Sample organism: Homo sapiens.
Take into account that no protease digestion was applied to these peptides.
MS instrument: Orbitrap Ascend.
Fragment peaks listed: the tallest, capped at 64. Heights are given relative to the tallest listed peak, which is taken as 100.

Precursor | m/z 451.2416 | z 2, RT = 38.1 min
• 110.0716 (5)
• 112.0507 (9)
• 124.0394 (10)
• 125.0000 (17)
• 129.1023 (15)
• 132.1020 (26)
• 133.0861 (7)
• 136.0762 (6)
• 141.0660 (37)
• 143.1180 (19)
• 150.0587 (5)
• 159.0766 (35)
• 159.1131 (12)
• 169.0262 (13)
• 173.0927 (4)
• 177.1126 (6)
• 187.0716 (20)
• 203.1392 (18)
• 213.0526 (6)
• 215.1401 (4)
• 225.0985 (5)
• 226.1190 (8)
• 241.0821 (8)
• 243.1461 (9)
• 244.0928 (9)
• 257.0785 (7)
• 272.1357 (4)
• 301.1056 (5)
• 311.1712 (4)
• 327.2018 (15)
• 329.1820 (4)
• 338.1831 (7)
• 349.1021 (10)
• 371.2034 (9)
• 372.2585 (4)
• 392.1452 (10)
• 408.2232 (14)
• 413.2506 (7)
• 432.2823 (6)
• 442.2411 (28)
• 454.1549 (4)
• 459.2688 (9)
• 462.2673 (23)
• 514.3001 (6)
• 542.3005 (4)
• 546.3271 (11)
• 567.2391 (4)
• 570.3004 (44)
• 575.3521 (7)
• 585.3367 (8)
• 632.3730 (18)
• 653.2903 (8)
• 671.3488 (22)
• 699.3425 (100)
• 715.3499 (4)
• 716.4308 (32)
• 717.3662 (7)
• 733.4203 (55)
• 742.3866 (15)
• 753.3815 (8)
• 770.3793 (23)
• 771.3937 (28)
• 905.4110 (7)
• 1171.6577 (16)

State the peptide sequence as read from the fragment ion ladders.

The precursor sits at m/z 451.2416 with charge 2+, so the neutral mass is 900.469 Da.

The b ladder begins at 1.007 (a proton) and is read from the N-terminus:
b2 272.1357: +271.1284 = a gap that could be D + R
b3 371.2034: +99.0677 = V
b4 442.2411: +71.0377 = A
b5 570.3004: +128.0593 = Q
b6 699.3425: +129.0421 = E
b7 770.3793: +71.0368 = A
End of the b ladder to MH+ - H2O: 113.09 = L/I

Partial sequence: (271.1284 Da)VAQEAL. Mass does not tell L from I, so L stands for either.

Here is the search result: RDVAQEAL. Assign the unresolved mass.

Gap 271.1284 -> RD (271.128)
Total: 900.466 Da calculated, 900.469 Da from the precursor.

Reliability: near certain, 99%
Fragment assignments: y1 132.1020 | y2 203.1392 | b2 272.1357 | b3 371.2034 | b4 442.2411 | b5 570.3004 | a6 671.3488 | b6 699.3425 | a7 742.3866 | b7 770.3793